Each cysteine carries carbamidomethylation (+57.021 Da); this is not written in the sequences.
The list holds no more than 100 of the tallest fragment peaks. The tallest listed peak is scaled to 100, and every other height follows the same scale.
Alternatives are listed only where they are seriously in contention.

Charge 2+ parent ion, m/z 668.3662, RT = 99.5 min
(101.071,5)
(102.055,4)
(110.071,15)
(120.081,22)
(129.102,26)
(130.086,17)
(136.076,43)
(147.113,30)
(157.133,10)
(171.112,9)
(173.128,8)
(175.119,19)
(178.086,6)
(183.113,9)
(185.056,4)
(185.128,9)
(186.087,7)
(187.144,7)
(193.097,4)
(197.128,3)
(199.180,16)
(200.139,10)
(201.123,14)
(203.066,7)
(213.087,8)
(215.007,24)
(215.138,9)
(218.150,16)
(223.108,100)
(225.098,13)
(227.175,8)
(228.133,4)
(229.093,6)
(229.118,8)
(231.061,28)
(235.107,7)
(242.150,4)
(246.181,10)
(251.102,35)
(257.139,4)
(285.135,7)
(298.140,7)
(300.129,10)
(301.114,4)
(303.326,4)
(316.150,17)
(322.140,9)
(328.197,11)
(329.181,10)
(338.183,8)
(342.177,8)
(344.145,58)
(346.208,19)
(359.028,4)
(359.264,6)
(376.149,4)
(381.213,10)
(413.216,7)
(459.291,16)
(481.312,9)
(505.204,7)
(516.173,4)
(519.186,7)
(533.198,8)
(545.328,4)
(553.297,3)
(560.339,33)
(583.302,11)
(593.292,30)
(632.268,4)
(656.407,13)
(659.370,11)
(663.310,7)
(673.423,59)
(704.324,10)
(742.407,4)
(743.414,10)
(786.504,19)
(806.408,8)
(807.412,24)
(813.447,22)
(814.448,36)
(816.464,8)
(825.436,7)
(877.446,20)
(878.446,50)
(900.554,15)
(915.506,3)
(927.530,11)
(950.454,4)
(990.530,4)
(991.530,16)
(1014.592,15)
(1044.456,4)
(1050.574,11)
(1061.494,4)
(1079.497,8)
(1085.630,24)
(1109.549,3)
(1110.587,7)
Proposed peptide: SYANNILTIQAK
Confidence: 99%
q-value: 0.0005
Observed mass: 1334.718 Da
Residues the ladder does not order: S1-Y2
Fragment matches: {"imm Q": 101.071, "y1-H2O": 129.102, "y1-NH3": 130.086, "imm Y": 136.076, "y1": 147.113, "y2-H2O": 200.139, "y2-NH3": 201.123, "y2": 218.150, "a2": 223.108, "b2": 251.102, "internal ANN": 300.129, "b3": 322.140, "y3-H2O": 328.197, "y3-NH3": 329.181, "internal NNI": 342.177, "y3": 346.208, "internal ANNI": 413.216, "y4": 459.291, "b5-NH3": 533.198, "y5": 560.339, "b6": 663.310, "y6": 673.423, "y7": 786.504, "b8": 877.446, "y8": 900.554, "b9": 990.530, "y9": 1014.592, "y10": 1085.630}

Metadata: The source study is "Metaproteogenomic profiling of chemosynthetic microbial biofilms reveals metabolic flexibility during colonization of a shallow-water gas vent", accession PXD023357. Recorded for this sample: organism: microbial mat metagenome (Epsilon- and Gammaproteobacteria); material: filamentous microbial biofilm; setting: shallow-water marine gas vent, about 3 m depth; extract: total protein, Laemmli buffer and urea, in-gel trypsin digest; method: label-free nanoLC-MS/MS, C18, Q Exactive HF, data-dependent acquisition. Protein cleavage by trypsin.